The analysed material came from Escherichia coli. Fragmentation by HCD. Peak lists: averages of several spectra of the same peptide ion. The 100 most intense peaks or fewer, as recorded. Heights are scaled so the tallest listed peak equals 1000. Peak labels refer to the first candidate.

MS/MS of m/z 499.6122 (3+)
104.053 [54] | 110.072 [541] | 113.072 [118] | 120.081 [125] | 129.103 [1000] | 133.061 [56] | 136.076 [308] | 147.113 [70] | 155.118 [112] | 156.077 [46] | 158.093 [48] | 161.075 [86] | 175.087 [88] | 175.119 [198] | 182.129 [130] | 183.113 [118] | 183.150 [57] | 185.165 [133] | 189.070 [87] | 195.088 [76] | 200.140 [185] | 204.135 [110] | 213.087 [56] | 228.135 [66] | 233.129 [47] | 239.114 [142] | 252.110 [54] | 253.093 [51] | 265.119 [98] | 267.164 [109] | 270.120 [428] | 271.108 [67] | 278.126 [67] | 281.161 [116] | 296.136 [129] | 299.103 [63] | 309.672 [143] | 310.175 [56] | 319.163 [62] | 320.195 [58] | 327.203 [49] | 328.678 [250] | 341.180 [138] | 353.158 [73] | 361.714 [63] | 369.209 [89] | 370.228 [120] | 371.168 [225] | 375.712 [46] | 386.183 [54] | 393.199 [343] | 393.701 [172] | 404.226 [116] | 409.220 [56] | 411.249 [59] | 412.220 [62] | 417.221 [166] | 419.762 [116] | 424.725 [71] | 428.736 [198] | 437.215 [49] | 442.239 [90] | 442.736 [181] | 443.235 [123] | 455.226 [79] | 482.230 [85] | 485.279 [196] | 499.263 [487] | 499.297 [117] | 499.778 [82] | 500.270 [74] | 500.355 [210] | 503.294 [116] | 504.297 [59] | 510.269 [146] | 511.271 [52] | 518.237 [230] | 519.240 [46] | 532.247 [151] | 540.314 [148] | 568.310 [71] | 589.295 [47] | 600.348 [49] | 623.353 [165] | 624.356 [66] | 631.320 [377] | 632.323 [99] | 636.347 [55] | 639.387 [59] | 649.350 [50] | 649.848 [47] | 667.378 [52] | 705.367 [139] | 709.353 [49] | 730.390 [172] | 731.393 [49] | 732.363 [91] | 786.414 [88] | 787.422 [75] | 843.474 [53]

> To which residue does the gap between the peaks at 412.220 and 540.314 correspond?
The residue mass of lysine (K) is 128.095, which matches the gap of 128.094.

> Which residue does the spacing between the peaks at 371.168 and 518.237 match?
A residue mass of 147.068, that of phenylalanine (F), matches the observed gap of 147.069.

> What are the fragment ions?
y1 +N	133.061
y2 +H	270.120
y3 +T	371.168
y4 +F	518.237
y5 +I	631.320
y6 +V	730.390
y7 +I	843.474
y11^2	649.350
b2 +KA	200.140
b4 +PD	412.220
b5 +K	540.314
y2-18	252.110
y2-17	253.093
y3-18	353.158
b2-18	182.129
b2-17	183.113
b6-18	636.347
b7-17^2	375.712
internal-NIV	327.203
internal-PDK	341.180
internal-FTH	386.183
internal-PDKN	455.226
internal-IFTH	499.263
internal-PDKNI	568.310
internal-PDKNIV	667.378
H immonium	110.072
F immonium	120.081
internal-IFTH 13C	500.270
y4 13C	519.240
y5 13C	632.323
y11^2 13C	649.848
y6 13C	731.393

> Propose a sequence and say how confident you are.
KAPDKNIVIFTHN
Reliability: secure, 99%
Other possibilities: none in contention

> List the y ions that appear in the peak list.
y1, y2, y3, y4, y5, y6, y7 and y11.

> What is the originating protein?
Lipopolysaccharide core heptose(II)-phosphate phosphatase (ais, P45565), residues 147 to 159.